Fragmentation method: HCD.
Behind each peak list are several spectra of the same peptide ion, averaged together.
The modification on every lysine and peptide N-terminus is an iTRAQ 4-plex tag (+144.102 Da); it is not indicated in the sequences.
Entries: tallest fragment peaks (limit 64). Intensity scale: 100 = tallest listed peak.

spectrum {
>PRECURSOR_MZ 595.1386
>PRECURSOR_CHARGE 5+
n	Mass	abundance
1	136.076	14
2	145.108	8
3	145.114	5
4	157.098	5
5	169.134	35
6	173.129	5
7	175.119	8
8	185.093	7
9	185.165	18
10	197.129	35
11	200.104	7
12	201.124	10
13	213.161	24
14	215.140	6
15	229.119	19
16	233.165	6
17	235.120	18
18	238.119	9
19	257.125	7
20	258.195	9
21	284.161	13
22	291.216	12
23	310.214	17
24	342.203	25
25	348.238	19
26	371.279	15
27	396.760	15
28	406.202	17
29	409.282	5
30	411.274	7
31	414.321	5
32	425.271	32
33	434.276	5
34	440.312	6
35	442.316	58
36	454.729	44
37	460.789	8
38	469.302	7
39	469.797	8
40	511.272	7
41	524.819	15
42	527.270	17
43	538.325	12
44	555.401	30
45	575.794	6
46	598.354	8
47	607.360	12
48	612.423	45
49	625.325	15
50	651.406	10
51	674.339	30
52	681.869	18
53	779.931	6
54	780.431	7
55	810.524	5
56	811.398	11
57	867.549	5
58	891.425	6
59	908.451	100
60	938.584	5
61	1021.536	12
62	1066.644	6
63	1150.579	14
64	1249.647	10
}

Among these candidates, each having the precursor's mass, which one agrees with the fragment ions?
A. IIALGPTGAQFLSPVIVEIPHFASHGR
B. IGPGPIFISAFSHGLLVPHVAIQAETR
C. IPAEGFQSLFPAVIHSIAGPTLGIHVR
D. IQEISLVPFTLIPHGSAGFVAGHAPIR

The answer is A. b and y ions matched to peaks: 24 for A, 3 for B, 2 for C and 3 for D.

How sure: confident, 99%
Identified fragments: 175.119 is y1+ +R, 527.270 is y5+, 674.339 is y6+ +F, 811.398 is y7+ +H, 406.202 is y7++, 908.451 is y8+ +P, 454.729 is y8++, 1021.536 is y9+ +I, 511.272 is y9++, 1150.579 is y10+ +E, 575.794 is y10++, 1249.647 is y11+ +V, 625.325 is y11++, 681.869 is y12++ +I, 779.931 is y14++ +PV, 258.195 is b1+ +I, 371.279 is b2+ +I, 442.316 is b3+ +A, 555.401 is b4+ +L, 612.423 is b5+ +G, 810.524 is b7+ +PT, 867.549 is b8+ +G, 938.584 is b9+ +A, 1066.644 is b10+ +Q, 891.425 is y8-NH3+, 414.321 is a3+, 157.098 is int(SP-CO), 169.134 is int(PV-CO), 173.129 is int(LS-CO), 185.093 is int(SP), 185.165 is int(VI-CO), 197.129 is int(PV), 200.104 is int(AQ), 201.124 is int(LS), 213.161 is int(VI), 229.119 is int(VE), 235.120 is int(PH), 257.125 is int(GAQ), 284.161 is int(SPV), 310.214 is int(PVI), 342.203 is int(IVE), 409.282 is int(PVIV), 538.325 is int(PVIVE), 651.406 is int(PVIVEI), 145.108 is tag ion, 780.431 is y14++ 13C